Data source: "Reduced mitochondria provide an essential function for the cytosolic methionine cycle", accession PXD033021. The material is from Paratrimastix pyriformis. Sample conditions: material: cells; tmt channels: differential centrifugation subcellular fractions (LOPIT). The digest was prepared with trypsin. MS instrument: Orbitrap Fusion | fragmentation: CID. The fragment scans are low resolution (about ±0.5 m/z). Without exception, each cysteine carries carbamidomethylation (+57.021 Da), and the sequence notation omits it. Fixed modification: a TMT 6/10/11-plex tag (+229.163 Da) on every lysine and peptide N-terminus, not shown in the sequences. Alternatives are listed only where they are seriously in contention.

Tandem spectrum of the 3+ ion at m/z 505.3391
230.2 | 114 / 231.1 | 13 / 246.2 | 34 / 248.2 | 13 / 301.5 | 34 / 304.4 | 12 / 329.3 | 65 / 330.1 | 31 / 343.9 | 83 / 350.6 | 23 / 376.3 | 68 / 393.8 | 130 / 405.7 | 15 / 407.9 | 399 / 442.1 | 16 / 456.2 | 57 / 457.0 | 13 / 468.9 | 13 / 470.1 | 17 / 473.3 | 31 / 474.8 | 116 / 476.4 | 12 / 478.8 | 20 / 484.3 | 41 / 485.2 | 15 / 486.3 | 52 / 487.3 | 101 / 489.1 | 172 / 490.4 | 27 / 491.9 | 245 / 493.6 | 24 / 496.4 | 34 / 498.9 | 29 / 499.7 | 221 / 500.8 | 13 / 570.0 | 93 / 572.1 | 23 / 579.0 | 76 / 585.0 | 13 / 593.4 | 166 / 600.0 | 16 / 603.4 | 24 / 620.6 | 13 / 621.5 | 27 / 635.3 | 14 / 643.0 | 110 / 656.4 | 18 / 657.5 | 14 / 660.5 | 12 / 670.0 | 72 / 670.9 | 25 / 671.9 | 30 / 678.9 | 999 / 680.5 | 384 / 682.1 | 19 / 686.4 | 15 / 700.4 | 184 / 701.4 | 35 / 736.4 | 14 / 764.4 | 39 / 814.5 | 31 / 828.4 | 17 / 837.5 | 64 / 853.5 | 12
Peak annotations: y1 +K (376.3), y3 +VQ (603.4), y4 +P (700.4), y6^2 +KQ (593.4), b1 +V (329.3), b2^2 +K (343.9), b3 +Q (814.5), b3^2 (407.9), b6^2 +PVQ (570.0), y2-H2O (486.3), y2-NH3 (487.3), parent-H2O^3 (499.7), y4 M+1 (701.4)
Possible sequences:
1. VKQPVQK, 99%
Modifications: only the fixed ones
Molecular formula: C61[13C]12H127N14[15N]3O16
Calculated monoisotopic mass: 1512.9960 Da
Mass error: -0.4 ppm
Matched intensity: 31%
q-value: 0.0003
Source protein: transketolase (PAPYR_458, A0ABQ8UYJ8)
Species: Paratrimastix pyriformis
Precursor neutral mass: 1512.995 Da
Residues the ladder does not order: V5-Q6